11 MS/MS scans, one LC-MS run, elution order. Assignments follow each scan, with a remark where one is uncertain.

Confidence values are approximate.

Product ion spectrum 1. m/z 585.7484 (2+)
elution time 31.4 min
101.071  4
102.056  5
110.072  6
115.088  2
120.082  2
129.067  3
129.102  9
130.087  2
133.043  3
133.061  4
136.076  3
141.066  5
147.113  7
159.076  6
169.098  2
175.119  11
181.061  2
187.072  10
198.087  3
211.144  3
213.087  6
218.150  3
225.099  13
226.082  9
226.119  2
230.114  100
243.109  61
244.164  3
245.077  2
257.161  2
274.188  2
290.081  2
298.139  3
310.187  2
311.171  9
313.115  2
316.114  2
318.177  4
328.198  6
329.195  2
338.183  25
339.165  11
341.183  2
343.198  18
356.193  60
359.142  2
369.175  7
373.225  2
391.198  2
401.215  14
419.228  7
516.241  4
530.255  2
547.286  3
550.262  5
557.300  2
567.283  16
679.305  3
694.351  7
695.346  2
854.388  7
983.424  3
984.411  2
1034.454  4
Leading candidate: ADEC[Carbamidomethyl]FQTGNK selected as M+1 (firm)
Calculated mass: 1168.4819 Da
Matched peaks:
y1 147.113
y3 318.177
y4 419.228
y5 547.286
y6 694.351
y7 854.388
y8 983.424
b2 187.072
b3 316.114
y1-H2O 129.102
y1-NH3 130.087
y4-H2O 401.215
y5-NH3 530.255
y6-NH3 2+ 339.165
a2 159.076
imm. Q 101.071
imm. E 102.056
imm. F 120.082
imm. C(cam) 133.043

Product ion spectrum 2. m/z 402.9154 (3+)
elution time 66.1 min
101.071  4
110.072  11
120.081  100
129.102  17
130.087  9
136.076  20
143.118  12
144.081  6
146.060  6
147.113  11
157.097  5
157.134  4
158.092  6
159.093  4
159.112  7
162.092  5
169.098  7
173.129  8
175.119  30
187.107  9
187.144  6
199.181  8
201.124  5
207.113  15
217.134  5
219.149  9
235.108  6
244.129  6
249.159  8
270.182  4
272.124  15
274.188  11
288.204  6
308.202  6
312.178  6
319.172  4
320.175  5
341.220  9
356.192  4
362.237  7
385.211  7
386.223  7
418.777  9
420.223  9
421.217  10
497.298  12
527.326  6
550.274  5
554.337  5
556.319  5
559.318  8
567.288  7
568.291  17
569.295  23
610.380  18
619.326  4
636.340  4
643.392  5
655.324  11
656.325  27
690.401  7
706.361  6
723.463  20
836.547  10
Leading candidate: VDGVILIK[Carbamidomethyl]HR (fair)
Matched peaks:
y1 175.119
y2 312.178
y3 497.298
y4 610.380
y5 723.463
y5 2+ 362.237
y6 836.547
y6 2+ 418.777
y9 2+ 554.337
b3 272.124
y1-NH3 158.092
a2 187.107
a3 244.129
int GVI 270.182
int DGVI 385.211
imm. H 110.072

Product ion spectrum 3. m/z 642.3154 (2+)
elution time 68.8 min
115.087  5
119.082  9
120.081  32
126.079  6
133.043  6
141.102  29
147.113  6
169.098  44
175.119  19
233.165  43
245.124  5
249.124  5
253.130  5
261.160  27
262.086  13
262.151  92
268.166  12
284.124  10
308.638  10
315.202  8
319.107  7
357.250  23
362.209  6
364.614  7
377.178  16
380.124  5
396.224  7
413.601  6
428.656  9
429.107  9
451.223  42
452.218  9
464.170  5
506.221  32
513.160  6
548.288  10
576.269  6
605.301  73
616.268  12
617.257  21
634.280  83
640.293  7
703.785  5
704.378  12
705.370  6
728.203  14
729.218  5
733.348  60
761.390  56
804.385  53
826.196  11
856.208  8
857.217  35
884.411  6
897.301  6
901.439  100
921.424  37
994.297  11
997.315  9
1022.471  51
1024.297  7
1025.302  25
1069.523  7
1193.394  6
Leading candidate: LFTC[Carbamidomethyl]GVGSTANR selected as M+1 (firm)
Calculated mass: 1281.6136 Da
Matched peaks:
y1 175.119
y6 605.301
y8 761.390
y9 921.424
y10 1022.471
b2 261.160
b3 362.209
y11-H2O 2+ 576.269
a2 233.165
int TC[Carbamidomethyl]G 319.107
imm. F 120.081
imm. C(cam) 133.043

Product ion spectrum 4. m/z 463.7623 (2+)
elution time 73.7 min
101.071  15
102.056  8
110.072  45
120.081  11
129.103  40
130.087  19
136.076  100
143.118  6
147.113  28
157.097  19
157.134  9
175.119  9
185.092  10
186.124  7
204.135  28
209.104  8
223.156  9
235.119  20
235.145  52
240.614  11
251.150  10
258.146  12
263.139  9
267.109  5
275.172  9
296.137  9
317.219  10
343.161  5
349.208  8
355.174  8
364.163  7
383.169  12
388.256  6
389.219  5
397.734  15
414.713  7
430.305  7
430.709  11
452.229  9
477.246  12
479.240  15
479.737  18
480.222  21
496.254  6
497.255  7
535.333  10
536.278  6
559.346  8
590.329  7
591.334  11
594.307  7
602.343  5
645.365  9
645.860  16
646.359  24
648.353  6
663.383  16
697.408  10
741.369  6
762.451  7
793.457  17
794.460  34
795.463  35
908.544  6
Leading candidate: YVQFIQK selected as M+1 (firm)
Calculated mass: 924.5069 Da
Matched peaks:
y1 147.113
y2 275.172
y3 388.256
y5 663.383
y6 762.451
b2 263.139
y1-H2O 129.103
y1-NH3 130.087
y2-NH3 258.146
y5-NH3 646.359
a2 235.145
int QFI 389.219
imm. Q 101.071
imm. F 120.081
imm. Y 136.076

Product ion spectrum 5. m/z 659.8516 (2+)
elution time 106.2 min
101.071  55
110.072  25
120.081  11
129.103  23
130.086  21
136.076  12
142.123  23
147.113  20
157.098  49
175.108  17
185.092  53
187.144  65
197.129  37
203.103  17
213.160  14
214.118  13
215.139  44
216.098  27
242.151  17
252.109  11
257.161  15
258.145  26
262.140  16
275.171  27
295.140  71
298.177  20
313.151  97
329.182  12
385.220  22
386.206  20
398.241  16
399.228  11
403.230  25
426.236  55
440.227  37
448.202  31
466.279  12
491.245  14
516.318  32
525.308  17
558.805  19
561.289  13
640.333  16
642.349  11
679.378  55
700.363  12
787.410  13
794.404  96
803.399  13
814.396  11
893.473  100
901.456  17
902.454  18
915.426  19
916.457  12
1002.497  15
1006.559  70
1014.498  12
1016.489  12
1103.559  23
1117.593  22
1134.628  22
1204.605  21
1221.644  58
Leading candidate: PSQLVDYLQQK (firm)
Calculated mass: 1317.6929 Da
Matched peaks:
y1 147.113
y2 275.171
y3 403.230
y4 516.318
y5 679.378
y6 794.404
y7 893.473
y8 1006.559
y10 1221.644
b2 185.092
b3 313.151
b4 426.236
b5 525.308
b6 640.333
b7 803.399
y1-H2O 129.103
y1-NH3 130.086
y2-H2O 257.161
y2-NH3 258.145
y3-H2O 385.220
y3-NH3 386.206
y9-NH3 1117.593
y9-H2O 2+ 558.805
b3-H2O 295.140
a2 157.098
a4 398.241
int LV 213.160
int SQ 216.098
int QL 242.151
int SQL 329.182
imm. Q 101.071
imm. Y 136.076

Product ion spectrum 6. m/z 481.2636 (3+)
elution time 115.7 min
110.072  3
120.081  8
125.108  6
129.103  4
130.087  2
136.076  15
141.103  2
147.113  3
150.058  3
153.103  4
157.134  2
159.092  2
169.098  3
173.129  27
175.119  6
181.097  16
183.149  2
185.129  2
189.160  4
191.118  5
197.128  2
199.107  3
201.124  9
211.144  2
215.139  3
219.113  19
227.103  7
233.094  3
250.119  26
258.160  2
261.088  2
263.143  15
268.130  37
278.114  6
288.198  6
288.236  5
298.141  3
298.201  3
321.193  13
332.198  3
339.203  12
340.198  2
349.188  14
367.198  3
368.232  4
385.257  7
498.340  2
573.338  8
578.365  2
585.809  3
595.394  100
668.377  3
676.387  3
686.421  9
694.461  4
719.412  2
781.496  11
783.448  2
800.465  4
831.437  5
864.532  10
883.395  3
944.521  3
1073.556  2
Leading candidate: SLAPEIYGHLDVK (fair)
Matched peaks:
y1 147.113
y6 668.377
y8 944.521
y9 1073.556
y10 2+ 585.809
b2 201.124
b8 831.437
y1-H2O 129.103
y1-NH3 130.087
a2 173.129
imm. H 110.072
imm. Y 136.076

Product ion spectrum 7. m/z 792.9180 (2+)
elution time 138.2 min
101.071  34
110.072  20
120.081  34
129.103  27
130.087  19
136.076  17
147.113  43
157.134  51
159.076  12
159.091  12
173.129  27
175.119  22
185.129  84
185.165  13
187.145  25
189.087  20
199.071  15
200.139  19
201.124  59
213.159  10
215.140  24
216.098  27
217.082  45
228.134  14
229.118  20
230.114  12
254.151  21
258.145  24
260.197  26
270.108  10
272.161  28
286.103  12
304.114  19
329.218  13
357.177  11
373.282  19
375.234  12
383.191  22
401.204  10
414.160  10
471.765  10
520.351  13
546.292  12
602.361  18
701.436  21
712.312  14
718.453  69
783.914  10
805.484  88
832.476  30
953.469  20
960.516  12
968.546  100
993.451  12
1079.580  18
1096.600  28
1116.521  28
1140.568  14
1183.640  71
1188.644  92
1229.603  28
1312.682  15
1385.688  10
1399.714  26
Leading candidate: LASESQYSPTFLLK selected as M+1 (firm)
Calculated mass: 1582.8243 Da
Matched peaks:
y1 147.113
y2 260.197
y3 373.282
y4 520.351
y6 718.453
y7 805.484
y8 968.546
y9 1096.600
y10 1183.640
y11 1312.682
y12 1399.714
b2 185.129
b3 272.161
b4 401.204
y1-H2O 129.103
y1-NH3 130.087
y9-NH3 1079.580
b3-H2O 254.151
b4-H2O 383.191
a2 157.134
p-NH3 2+ 783.914
int AS 159.076
int SE-CO 189.087
int SE-H2O 199.071
int SQ 216.098
int SE 217.082
int SES-H2O 286.103
int SES 304.114
imm. Q 101.071
imm. F 120.081
imm. Y 136.076

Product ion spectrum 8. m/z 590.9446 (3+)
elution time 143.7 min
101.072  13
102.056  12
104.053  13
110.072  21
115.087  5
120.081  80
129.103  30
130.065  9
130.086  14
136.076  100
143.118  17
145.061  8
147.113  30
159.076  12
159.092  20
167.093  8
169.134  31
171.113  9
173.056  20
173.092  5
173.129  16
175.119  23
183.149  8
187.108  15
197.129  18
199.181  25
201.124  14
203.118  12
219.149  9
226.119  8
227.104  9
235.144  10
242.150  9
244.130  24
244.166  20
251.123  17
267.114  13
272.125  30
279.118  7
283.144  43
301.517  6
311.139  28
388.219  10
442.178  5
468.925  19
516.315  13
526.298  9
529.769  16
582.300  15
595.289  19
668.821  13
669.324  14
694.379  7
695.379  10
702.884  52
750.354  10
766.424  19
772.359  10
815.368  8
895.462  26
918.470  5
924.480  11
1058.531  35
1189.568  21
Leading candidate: DGVYFMYEALH[Carbamidomethyl]GSPK (fair)
Matched peaks:
y1 147.113
y2 244.166
y4 388.219
y5 582.300
y6 695.379
y7 766.424
y8 895.462
y9 1058.531
y9 2+ 529.769
y10 1189.568
y10 2+ 595.289
y11 2+ 668.821
y12 2+ 750.354
b2 173.056
b3 272.125
y1-H2O 129.103
y1-NH3 130.086
y5-NH3 2+ 283.144
a2 145.061
a3 244.130
int FM-CO 251.123
int FM 279.118
int YF 311.139
int YFM 442.178
imm. E 102.056
imm. M 104.053
imm. H 110.072
imm. F 120.081
imm. Y 136.076
y11 2+ iso1 669.324

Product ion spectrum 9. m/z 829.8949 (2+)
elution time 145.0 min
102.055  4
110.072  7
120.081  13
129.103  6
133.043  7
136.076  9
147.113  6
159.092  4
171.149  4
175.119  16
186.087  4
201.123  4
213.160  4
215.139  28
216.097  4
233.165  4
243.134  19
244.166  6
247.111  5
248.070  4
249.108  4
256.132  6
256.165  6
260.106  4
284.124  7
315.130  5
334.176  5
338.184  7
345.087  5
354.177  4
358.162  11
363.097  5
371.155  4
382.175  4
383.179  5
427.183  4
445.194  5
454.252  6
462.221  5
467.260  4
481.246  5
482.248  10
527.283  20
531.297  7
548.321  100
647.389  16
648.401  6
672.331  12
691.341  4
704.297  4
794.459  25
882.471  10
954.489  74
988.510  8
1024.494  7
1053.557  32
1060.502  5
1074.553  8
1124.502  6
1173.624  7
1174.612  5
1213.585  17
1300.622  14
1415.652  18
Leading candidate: LEDSC[Carbamidomethyl]VC[Carbamidomethyl]FVPLYR selected as M+1 (firm)
Calculated mass: 1656.7640 Da
Matched peaks:
y1 175.119
y2 338.184
y4 548.321
y5 647.389
y6 794.459
y7 954.489
y8 1053.557
y8 2+ 527.283
y9 1213.585
y10 1300.622
y11 1415.652
b2 243.134
b3 358.162
b4 445.194
b6 704.297
y4-NH3 531.297
b4-H2O 427.183
a2 215.139
int SC[Carbamidomethyl] 248.070
int C[Carbamidomethyl]V 260.106
int DSC[Carbamidomethyl]-H2O 345.087
int DSC[Carbamidomethyl] 363.097
imm. E 102.055
imm. F 120.081
imm. C(cam) 133.043
imm. Y 136.076

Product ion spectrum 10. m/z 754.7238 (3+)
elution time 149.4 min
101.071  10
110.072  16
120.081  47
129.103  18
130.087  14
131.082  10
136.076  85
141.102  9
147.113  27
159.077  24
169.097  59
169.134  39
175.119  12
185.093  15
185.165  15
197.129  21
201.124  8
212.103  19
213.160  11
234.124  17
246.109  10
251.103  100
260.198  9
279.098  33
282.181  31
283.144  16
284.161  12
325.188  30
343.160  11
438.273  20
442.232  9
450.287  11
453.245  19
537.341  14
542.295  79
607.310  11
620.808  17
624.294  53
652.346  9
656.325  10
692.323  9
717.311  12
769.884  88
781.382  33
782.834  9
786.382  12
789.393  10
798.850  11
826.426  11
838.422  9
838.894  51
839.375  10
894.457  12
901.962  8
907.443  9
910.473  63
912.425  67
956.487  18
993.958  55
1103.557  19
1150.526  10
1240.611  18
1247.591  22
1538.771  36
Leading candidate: SASPVPAIPANSFQLESDFRK selected as M+1 (firm)
Calculated mass: 2260.1488 Da
Matched peaks:
y1 147.113
y3 450.287
y5 652.346
y6 781.382
y7 894.457
y13 1538.771
y13 2+ 769.884
y14 2+ 826.426
y16 2+ 910.473
b2 159.077
b3 246.109
b4 343.160
b5 442.232
y1-H2O 129.103
y1-NH3 130.087
y16-NH3 2+ 901.962
a2 131.082
int PAI 282.181
int SPV 284.161
imm. Q 101.071
imm. F 120.081

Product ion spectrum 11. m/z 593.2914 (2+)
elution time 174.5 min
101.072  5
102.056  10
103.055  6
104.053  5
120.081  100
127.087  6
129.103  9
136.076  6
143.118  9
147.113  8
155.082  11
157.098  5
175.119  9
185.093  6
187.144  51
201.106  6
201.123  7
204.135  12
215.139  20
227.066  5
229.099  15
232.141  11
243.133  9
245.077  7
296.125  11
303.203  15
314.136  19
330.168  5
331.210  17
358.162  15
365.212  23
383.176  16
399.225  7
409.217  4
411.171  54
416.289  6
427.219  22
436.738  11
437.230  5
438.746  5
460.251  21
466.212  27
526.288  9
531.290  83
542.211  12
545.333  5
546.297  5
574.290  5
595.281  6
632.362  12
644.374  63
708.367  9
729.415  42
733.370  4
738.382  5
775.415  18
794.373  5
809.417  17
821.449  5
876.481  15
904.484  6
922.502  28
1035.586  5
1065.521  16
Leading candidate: C[Pyro-carbamidomethyl]LGPMLAEVGR (fair)
Matched peaks:
y1 175.119
y2 232.141
y3 331.210
y4 460.251
y5 531.290
y6 644.374
y7 775.415
y8 2+ 436.738
b4 411.171
b5 542.211
a2 229.099
a4 383.176
imm. E 102.056
imm. M 104.053

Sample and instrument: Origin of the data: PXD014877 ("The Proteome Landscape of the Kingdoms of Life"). Sample details: organism: Gallus gallus; fraction: high-pH fraction 7. The proteins had been digested by trypsin. MS2 spectra: HCD, acquired on Q Exactive.